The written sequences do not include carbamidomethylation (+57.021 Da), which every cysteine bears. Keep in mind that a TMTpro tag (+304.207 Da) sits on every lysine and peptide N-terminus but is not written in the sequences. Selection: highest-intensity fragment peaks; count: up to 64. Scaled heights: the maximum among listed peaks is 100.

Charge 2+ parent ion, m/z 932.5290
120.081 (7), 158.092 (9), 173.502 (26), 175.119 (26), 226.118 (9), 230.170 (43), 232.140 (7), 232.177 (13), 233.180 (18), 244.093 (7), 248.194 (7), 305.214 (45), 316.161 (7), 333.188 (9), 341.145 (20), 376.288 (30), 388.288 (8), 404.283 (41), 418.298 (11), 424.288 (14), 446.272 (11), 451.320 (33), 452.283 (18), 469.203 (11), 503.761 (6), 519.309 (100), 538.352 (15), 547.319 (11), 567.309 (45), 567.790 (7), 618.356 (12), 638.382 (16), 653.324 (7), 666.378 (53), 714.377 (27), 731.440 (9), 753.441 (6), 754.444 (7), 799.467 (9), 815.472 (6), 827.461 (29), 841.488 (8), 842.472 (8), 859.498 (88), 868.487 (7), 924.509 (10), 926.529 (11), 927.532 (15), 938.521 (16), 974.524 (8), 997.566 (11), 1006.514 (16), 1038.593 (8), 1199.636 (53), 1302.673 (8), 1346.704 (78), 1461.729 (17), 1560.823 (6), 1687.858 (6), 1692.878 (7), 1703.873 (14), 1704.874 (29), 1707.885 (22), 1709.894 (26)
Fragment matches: 120.08 immonium F; 305.21 whole tag; 424.29 a1; 451.32 y1; 452.28 b1; 538.35 y2; 567.31 b2; 714.38 b3; 753.44 y4; 799.47 a4; 827.46 b4; 926.53 b5; 938.52 y6; 997.57 b6
Top candidate: FDFLVANSQSK [firm]
Precursor mass error: +2.5 ppm
Matched intensity: 23%
Observed mass: 1863.043 Da
Further peaks fit a co-eluting peptide: VDFPQDQLATLTGR, 2+, precursor 933.01. Ions: 175.12 y1; 232.14 y2; 333.19 y3; 446.27 y4; 519.31 b2; 547.32 y5; 618.36 y6; 666.38 b3; 731.44 y7; 859.50 y8; 974.52 y9; 1006.51 b6; 1199.64 y11; 1346.70 y12; 1461.73 y13

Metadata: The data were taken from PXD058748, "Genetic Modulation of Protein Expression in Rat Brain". The sample was taken from Rattus norvegicus. Conditions of this sample: material: whole brain. Enzyme used for proteolysis: trypsin. Setup: Orbitrap Fusion, HCD.